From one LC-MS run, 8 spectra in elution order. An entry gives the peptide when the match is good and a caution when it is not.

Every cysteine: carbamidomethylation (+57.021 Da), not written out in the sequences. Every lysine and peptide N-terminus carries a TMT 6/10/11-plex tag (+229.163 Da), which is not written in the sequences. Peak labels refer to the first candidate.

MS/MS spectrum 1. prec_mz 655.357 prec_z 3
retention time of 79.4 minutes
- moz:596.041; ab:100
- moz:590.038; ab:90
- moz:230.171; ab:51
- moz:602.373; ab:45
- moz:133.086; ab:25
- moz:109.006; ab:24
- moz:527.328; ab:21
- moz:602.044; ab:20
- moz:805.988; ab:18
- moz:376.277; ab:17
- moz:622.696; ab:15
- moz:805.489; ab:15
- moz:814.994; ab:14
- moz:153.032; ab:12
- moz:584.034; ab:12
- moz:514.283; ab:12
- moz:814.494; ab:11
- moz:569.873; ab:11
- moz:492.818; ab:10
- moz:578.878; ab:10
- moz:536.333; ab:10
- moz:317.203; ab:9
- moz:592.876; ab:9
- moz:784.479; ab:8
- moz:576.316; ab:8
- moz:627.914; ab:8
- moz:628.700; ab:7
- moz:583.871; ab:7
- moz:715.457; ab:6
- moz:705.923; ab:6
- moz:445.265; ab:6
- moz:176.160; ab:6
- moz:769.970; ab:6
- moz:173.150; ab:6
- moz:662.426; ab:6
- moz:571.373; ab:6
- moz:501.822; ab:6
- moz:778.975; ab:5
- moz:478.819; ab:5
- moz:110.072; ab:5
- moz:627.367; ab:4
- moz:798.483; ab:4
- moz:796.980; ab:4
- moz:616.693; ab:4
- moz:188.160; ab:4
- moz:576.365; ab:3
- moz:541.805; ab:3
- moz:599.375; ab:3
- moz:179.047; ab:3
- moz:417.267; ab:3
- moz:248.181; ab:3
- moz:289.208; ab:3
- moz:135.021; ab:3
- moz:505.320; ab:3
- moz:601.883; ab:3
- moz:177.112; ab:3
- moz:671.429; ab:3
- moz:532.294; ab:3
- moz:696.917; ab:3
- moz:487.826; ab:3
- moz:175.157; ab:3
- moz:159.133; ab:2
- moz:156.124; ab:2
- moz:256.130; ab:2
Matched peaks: y1 +K at 376.277; y2 +E at 505.320; y3 +P at 602.373; y4 +I at 715.457; b1 +S at 317.203; b2 +Q at 445.265; b5++ +S[Phospho]LK at 541.805; y5-H3PO4 at 784.479; y6-H3PO4++ at 571.373; y7-H3PO4++ at 627.914; b3-H3PO4 at 514.283; b4-H3PO4 at 627.367; b5-H3PO4++ at 492.818; b6-H3PO4++ at 576.316; a1 at 289.208; a2 at 417.267; p-H3PO4+++ at 622.696; intact tag at 230.171
Assignment: SQS[Phospho]LKS[Phospho]IPEK
P(correct): 0.98

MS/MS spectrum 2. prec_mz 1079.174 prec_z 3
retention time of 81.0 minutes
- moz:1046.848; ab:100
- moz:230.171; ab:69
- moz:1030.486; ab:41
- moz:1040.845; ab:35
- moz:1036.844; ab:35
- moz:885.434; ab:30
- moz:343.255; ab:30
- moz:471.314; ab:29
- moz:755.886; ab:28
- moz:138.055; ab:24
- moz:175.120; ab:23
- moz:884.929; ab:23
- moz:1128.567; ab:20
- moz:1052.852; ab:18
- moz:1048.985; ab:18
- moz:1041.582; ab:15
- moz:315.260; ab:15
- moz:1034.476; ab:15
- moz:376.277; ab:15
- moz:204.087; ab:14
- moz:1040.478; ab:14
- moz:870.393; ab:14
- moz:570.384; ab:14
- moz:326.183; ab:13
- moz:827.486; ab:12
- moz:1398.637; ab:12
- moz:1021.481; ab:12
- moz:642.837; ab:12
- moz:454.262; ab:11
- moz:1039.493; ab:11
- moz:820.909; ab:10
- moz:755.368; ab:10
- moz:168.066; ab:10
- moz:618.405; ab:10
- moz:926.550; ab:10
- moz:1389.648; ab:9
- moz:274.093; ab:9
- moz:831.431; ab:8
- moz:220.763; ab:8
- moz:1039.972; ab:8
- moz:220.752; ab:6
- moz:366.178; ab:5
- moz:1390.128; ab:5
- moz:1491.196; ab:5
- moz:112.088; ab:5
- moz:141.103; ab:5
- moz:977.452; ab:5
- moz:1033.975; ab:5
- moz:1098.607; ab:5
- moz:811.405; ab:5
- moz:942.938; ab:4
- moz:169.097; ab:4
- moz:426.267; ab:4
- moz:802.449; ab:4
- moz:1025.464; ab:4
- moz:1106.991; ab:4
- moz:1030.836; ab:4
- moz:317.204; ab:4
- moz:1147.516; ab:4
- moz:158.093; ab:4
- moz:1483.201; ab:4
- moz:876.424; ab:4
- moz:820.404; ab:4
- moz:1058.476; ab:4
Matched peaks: y1 +R at 175.120; y9 at 831.431; y12 +PAE at 1128.567; y13++ +R at 642.837; y15++ +PE at 755.886; y16++ +E at 820.404; y17++ +E at 884.929; b1 +I at 343.255; b2 +Q at 471.314; b3 +V at 570.384; b5 +QE at 827.486; b6 +V at 926.550; b7 +D at 1041.582; b8 +G at 1098.607; y1-NH3 at 158.093; y3-NH3 at 326.183; y16-H2O++ at 811.405; y17-NH3++ at 876.424; y19-NH3++ at 977.452; y21-H3PO4++ at 1048.985; a1 at 315.260; imm(R-NH3) at 112.088; intact tag at 230.171; y17++ 13C at 885.434
Assignment: IQVQEVDGS[Phospho]SDEEPERPAEASATSAPAR
P(correct): 0.55
Next best: IQVQEVDGSS[Phospho]DEEPERPAEASATSAPAR - 0.45

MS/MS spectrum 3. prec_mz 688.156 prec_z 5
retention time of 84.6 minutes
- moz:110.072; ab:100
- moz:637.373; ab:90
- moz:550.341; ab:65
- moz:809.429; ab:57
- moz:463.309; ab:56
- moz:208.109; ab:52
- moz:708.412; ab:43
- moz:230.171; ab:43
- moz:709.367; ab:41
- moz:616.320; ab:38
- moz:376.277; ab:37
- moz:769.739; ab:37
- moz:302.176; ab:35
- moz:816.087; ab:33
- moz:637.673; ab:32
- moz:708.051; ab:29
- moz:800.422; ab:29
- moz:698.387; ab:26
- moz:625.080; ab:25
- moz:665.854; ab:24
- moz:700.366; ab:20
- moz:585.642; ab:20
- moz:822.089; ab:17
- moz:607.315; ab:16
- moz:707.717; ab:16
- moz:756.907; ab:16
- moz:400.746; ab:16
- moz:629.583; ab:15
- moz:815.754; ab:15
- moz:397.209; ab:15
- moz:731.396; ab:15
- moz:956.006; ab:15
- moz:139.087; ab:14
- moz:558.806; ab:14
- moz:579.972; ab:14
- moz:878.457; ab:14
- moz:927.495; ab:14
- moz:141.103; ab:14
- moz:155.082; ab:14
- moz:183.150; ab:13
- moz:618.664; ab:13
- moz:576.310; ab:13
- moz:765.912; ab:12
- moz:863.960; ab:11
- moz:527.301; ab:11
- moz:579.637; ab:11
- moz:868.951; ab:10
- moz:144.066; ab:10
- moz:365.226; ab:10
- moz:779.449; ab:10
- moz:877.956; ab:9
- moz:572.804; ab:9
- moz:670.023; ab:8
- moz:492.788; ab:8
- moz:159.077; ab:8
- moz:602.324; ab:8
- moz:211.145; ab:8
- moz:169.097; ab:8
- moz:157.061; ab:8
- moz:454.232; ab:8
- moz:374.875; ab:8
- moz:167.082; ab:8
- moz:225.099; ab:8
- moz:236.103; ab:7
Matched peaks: y1 +K at 376.277; y2 +S at 463.309; y3 +S at 550.341; y4 +S at 637.373; y5 +A at 708.412; y6 +A at 779.449; b4++ at 365.226; b5++ +A at 400.746; b7++ +PS at 492.788; b8++ +C at 572.804; b9++ +S at 616.320; b10++ +V at 665.854; b11++ +S at 709.367; b12++ +I at 765.912; b13++ +S at 809.429; b14++ +H at 877.956; b14+++ at 585.642; b15++ +V at 927.495; b15+++ at 618.664; b16++ +G at 956.006; b16+++ at 637.673; b17+++ +P at 670.023; b18+++ +I at 707.717; b19+++ +A at 731.396; b20+++ +D at 769.739; b9-H2O++ at 607.315; b11-H2O++ at 700.366; b12-H2O++ at 756.907; b13-H2O++ at 800.422; b14-H2O++ at 868.951; internal-AP-CO at 141.103; internal-GP at 155.082; internal-AS at 159.077; internal-AP at 169.097; internal-PI-CO at 183.150; internal-PI at 211.145; internal-SH at 225.099; internal-PIAD at 397.209; imm(H) at 110.072; intact tag at 230.171; b18+++ 13C at 708.051; b14++ 13C at 878.457
Assignment: RLTEAPSCSVSISHVGPIADSS[Phospho]PAASSSK
P(correct): 0.70
Next best: RLTEAPSCSVSISHVGPIADS[Phospho]SPAASSSK - 0.25

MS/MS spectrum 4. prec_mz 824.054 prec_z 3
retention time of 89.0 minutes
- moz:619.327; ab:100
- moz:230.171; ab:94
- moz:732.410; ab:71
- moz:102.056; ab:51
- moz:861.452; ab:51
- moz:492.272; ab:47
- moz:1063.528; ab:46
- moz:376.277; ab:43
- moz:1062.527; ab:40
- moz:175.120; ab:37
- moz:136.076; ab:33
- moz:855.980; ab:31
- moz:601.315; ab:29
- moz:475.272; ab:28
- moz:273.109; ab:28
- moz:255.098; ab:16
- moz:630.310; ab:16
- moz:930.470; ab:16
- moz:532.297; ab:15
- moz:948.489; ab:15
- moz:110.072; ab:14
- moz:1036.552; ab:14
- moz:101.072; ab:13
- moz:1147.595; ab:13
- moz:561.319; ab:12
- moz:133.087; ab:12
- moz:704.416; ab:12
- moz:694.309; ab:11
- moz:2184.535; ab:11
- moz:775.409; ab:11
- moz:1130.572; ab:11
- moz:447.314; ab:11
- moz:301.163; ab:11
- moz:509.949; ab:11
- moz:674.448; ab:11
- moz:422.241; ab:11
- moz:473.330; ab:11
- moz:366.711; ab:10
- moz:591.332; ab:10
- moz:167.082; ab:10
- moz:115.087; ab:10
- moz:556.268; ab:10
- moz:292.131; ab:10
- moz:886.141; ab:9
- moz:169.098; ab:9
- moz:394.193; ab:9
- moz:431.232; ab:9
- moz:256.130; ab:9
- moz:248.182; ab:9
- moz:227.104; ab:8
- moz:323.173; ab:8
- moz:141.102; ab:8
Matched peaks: y1 +R at 175.120; y4 +PHM[Oxidation] at 556.268; b3 +SSA at 475.272; b4 +G at 532.297; b5 +S at 619.327; b6 +L at 732.410; b7 +E at 861.452; b8 +S at 948.489; b9 +N at 1062.527; y4-CH4SO at 492.272; b5-H2O at 601.315; b8-H2O at 930.470; a5 at 591.332; a6 at 704.416; imm(E) at 102.056; imm(H) at 110.072; intact tag at 230.171; b9 13C at 1063.528
Assignment: SSAGSLESNVEGSIISS[Phospho]PHM[Oxidation]R
P(correct): 0.70
Next best: SSAGSLESNVEGSIIS[Phospho]SPHM[Oxidation]R - 0.15; SSAGSLESNVEGS[Phospho]IISSPHM[Oxidation]R - 0.05

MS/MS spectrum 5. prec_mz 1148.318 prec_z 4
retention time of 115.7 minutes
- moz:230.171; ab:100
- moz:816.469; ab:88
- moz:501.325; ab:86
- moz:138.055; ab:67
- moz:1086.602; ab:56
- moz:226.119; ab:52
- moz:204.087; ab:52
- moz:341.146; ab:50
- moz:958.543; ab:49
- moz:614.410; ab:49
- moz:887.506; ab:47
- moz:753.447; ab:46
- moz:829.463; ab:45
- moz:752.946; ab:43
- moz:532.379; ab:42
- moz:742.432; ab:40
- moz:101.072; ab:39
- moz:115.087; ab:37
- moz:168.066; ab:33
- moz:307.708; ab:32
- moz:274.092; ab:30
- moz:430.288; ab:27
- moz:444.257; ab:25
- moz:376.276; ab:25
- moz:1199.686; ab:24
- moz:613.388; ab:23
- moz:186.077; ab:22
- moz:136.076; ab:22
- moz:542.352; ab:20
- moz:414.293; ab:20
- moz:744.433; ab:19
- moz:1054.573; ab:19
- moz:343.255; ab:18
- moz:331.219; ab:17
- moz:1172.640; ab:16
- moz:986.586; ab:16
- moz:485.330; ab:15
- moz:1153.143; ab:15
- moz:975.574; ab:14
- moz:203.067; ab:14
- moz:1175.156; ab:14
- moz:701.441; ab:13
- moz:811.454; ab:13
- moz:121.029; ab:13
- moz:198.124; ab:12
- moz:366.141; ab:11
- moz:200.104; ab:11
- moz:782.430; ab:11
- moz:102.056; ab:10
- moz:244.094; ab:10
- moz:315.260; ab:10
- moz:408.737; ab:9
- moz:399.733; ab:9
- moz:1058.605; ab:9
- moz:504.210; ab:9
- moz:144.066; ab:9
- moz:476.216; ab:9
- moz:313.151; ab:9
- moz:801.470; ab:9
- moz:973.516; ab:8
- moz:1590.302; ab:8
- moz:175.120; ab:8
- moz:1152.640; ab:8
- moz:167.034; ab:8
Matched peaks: y1 +K at 376.276; y2 +R at 532.379; y11++ at 752.946; b1 +T at 331.219; b2 +V at 430.288; b3 +A at 501.325; b4 +I at 614.410; b5 +S at 701.441; b6 +D at 816.469; b7 +A at 887.506; b8 +A at 958.543; b9 +Q at 1086.602; b10 +L at 1199.686; y11-NH3++ at 744.433; a9 at 1058.605; internal-PGGT at 313.151; internal-PQD at 341.146; internal-PQDY at 504.210; imm(Q) at 101.072; imm(Y) at 136.076; intact tag at 230.171; y11++ 13C at 753.447
Assignment: TVAISDAAQLPQDYCTT[Phospho]PGGTLFSTT[Phospho]PGGTRIIYDRK
P(correct): 0.20
Next best: TVAISDAAQLPQDYCTT[Phospho]PGGTLFS[Phospho]TTPGGTRIIYDRK - 0.05; TVAISDAAQLPQDYCTTPGGTLFS[Phospho]TT[Phospho]PGGTRIIYDRK - 0.05; TVAISDAAQLPQDYCT[Phospho]T[Phospho]PGGTLFSTTPGGTRIIYDRK - 0.05

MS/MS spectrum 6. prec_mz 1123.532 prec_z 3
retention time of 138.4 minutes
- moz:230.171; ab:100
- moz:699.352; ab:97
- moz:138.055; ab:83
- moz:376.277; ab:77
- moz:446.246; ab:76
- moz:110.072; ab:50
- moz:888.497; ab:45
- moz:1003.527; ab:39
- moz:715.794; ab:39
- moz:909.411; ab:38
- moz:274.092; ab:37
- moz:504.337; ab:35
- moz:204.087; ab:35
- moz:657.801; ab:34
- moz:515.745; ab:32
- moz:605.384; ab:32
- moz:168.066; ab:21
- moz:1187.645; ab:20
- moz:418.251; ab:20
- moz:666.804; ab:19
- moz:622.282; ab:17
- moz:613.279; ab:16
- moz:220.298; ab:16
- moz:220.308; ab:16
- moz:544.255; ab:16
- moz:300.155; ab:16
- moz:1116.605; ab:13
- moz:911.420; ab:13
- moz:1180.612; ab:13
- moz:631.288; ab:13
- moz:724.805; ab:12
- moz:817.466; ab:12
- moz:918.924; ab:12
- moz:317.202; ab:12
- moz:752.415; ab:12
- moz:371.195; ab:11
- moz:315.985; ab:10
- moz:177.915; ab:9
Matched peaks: y1 +K at 376.277; y2 +Q at 504.337; y3 +T at 605.384; y4 +M[Oxidation] at 752.415; y8 at 1180.612; b1 +S at 317.202; b2 +E at 446.246; b12++ at 724.805; y5-CH4SO at 817.466; y6-CH4SO at 888.497; y7-CH4SO at 1003.527; y9-CH4SO at 1187.645; b5-H3PO4 at 699.352; b12-H2O++ at 715.794; a2 at 418.251; internal-DLA at 300.155; internal-IEQ at 371.195; imm(H) at 110.072; intact tag at 230.171
Assignment: SEPSS[Phospho]PDHGSSAIEQDLAALDAEM[Oxidation]TQK
P(correct): 0.75
Next best: SEPS[Phospho]SPDHGSSAIEQDLAALDAEM[Oxidation]TQK - 0.15

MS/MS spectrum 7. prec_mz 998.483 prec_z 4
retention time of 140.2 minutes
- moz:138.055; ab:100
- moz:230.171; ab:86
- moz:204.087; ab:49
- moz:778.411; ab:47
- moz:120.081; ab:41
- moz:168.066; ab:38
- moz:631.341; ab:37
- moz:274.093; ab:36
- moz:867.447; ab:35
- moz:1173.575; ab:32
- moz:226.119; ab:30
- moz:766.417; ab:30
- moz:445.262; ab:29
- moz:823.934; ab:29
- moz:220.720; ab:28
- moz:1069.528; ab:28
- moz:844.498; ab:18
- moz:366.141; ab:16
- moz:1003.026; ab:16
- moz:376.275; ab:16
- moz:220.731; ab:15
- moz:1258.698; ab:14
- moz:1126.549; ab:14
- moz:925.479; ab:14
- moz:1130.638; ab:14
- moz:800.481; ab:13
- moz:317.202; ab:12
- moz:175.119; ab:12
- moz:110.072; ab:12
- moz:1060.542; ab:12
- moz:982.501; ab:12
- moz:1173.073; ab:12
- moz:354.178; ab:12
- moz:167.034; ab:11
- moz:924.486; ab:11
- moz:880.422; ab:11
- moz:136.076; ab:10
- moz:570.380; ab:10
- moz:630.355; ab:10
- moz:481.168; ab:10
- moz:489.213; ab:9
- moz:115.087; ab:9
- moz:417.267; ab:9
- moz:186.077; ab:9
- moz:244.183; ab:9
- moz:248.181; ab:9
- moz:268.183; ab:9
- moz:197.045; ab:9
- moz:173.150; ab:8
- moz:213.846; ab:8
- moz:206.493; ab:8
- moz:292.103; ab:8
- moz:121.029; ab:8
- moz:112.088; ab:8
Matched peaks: y1 +K at 376.275; y8 at 1130.638; y10 +GA at 1258.698; y13++ +TAT at 766.417; y14++ +D at 823.934; y15++ +S at 867.447; y18++ +GTL at 1003.026; y19++ +D at 1060.542; b1 +S at 317.202; b3 +GA at 445.262; b4 +W at 631.341; b5 +F at 778.411; b6 +F at 925.479; b7 +G at 982.501; b8 +S at 1069.528; b9 +G at 1126.549; a3 at 417.267; internal-PQQ at 354.178; imm(R-NH3) at 112.088; imm(F) at 120.081; intact tag at 230.171
Assignment: SGAWFFGSGPQQPS[Phospho]QDGTLSDTATGAGSEVPREK
P(correct): 0.85

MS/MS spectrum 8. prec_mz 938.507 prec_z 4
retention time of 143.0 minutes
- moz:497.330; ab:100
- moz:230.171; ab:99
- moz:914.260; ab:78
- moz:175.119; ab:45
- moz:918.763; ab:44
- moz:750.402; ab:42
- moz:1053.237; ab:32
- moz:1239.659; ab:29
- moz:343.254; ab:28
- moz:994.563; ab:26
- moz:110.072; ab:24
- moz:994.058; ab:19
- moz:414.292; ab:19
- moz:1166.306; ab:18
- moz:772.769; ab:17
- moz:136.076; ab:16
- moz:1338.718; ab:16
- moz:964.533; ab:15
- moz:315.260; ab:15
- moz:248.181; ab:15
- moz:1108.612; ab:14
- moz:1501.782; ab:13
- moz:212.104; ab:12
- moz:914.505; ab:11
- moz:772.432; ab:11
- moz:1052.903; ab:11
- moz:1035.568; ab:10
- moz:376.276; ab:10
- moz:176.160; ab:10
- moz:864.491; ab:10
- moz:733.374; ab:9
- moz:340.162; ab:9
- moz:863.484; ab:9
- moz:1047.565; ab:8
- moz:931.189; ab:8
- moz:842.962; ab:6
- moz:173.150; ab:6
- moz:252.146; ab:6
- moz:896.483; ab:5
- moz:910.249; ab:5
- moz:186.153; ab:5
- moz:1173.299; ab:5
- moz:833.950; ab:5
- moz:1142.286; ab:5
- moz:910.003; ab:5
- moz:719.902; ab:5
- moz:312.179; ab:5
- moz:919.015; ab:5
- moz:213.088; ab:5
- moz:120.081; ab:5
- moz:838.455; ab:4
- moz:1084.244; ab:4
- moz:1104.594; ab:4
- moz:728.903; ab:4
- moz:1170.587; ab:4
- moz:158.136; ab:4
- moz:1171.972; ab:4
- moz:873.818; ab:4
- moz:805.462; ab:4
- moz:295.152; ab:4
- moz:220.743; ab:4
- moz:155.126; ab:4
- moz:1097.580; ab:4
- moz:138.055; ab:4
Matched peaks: y1 +R at 175.119; y2 +H at 312.179; y6 at 750.402; y7 +L at 863.484; y8 +T at 964.533; y9 +A at 1035.568; y11 +GF at 1239.659; y12 +V at 1338.718; y13 +Y at 1501.782; y15++ +KQ at 994.058; y23+++ at 1052.903; b1 +L at 343.254; b2 +A at 414.292; y2-NH3 at 295.152; y6-NH3 at 733.374; b3-H3PO4 at 497.330; b6-H3PO4 at 838.455; b9-H3PO4++ at 719.902; b11-H3PO4++ at 833.950; a1 at 315.260; internal-PN at 212.104; internal-PNQ at 340.162; imm(H) at 110.072; imm(F) at 120.081; imm(Y) at 136.076; intact tag at 230.171; y7 13C at 864.491; y15++ 13C at 994.563; y23+++ 13C at 1053.237
Assignment: LAT[Phospho]PEDKQDIDKQYVGFATLPNQVHR
P(correct): 0.99

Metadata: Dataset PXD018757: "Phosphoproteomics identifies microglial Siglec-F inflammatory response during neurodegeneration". In terms of species, the sample is from Mus musculus. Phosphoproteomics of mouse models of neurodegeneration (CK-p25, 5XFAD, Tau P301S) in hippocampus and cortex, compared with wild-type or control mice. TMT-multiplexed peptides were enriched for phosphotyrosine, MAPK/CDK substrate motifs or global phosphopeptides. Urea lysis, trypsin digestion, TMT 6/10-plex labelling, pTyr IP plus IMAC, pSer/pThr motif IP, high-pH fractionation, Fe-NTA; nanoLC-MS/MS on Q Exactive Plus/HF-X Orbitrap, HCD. Sample details: method: TMT labelled, phosphopeptide enrichment, LC-MS/MS. The protein sample was treated with trypsin for digestion. Ion dissociation was performed by HCD.